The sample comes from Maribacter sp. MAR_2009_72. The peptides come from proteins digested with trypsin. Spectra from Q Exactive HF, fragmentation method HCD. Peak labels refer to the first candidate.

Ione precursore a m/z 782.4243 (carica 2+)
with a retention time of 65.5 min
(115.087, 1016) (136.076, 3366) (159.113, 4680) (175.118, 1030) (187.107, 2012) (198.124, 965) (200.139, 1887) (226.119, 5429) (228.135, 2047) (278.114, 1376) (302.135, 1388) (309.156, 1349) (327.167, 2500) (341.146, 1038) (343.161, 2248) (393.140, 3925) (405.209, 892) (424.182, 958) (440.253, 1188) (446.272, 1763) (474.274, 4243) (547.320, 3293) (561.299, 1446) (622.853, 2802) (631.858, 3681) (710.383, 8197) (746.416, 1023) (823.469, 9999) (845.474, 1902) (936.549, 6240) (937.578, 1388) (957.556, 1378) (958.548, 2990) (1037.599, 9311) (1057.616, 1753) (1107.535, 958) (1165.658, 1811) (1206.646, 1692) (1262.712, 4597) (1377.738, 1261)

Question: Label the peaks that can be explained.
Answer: y(1) 175.118 | y(4) 446.272 | y(5) 547.320 | y(6) 710.383 | y(7) 823.469 | y(8) 936.549 | y(9) 1037.599 | y(10) 1165.658 | y(11) 1262.712 | y(11)++ 631.858 | y(12) 1377.738 | b(2) 187.107 | b(3) 302.135 | y(11)-H2O++ 622.853 | a(2) 159.113 | internal PQ-CO 198.124 | internal PQ 226.119 | internal PQT-H2O 309.156 | internal PQT 327.167 | internal DPQ 341.146 | internal PQTL 440.253 | imm Y 136.076

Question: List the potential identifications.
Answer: SVDPQTLLYTGLTR (99%)